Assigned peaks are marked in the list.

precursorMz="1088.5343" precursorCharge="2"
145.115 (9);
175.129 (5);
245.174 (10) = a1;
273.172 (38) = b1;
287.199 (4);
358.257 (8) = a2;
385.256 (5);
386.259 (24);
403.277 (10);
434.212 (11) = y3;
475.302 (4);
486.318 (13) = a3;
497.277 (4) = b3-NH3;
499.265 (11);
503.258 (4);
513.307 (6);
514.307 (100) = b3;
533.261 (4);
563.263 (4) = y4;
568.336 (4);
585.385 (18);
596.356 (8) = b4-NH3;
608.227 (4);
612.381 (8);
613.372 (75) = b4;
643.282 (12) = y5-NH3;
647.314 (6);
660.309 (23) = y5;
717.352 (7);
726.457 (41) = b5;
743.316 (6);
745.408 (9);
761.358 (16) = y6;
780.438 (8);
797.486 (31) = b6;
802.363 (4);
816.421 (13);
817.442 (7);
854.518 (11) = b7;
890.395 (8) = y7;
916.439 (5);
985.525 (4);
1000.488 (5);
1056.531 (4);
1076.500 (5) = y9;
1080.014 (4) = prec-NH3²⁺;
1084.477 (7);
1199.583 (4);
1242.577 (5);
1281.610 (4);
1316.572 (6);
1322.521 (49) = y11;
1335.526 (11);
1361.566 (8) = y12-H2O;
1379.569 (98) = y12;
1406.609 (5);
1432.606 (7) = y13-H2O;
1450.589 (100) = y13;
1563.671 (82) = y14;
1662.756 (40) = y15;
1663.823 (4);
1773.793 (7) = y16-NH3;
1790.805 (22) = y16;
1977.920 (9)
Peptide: (+144.10)-QIQVIAGPC(+45.99)SVETPEQMR (99%)
Modified residues: an iTRAQ 4-plex tag on the N-terminus and methylthio (MMTS) blocking on C9 | Monoisotopic mass: 2175.0608 Da | Share of listed intensity explained: 77% | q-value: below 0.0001 | Measured neutral mass: 2175.054 Da | Residues the ladder does not order: P8-C9, S10-V11, Q16-R18

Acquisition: The sample comes from Acidithiobacillus ferrooxidans ATCC 53993. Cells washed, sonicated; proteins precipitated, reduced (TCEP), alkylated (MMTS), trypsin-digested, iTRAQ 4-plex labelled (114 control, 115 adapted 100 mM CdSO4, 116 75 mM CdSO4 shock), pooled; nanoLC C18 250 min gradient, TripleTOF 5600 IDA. The sample: strain: ATCC 53993; material: cells; itraq mix: control (114), adapted to 100 mM CdSO4 (115), 60 min shock in 75 mM CdSO4 (116). The protease here was trypsin. Recorded on TripleTOF 5600.